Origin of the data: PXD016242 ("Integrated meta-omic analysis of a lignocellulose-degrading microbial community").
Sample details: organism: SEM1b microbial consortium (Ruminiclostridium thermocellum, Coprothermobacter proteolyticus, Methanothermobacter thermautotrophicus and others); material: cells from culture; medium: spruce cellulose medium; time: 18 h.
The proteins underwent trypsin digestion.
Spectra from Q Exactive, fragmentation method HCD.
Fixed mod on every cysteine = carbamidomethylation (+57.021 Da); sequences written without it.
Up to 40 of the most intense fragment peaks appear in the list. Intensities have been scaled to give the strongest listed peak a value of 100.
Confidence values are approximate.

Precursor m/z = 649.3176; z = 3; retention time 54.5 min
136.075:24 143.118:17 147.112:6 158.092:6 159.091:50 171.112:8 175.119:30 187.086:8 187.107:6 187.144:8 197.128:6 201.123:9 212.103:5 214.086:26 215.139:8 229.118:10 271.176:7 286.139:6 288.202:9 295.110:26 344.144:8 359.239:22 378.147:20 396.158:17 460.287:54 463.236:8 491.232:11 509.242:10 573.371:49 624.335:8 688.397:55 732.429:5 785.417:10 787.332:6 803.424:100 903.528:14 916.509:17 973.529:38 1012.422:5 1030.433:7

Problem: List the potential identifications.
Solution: FM[+15.9949]TIYDWGLDDLTALR (very strong)

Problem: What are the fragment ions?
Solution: 136.075 -> imm Y; 143.118 -> GL-CO internal; 158.092 -> y1-NH3; 159.091 -> imm W; 171.112 -> GL internal; 175.119 -> y1; 187.144 -> TI-CO internal; 197.128 -> TI-H2O internal; 201.123 -> LD-CO internal; 215.139 -> TI internal; 229.118 -> LD internal; 271.176 -> y2-NH3; 286.139 -> GLD internal; 288.202 -> y2; 295.110 -> b2; 344.144 -> LDD internal; 359.239 -> y3; 378.147 -> b3-H2O; 396.158 -> b3; 460.287 -> y4; 491.232 -> b4-H2O; 509.242 -> b4; 573.371 -> y5; 688.397 -> y6; 785.417 -> y7-H2O; 787.332 -> b6; 803.424 -> y7; 916.509 -> y8; 973.529 -> y9; 1012.422 -> b8-H2O; 1030.433 -> b8

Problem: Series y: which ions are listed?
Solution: y1, y2, y3, y4, y5, y6, y7, y8 and y9.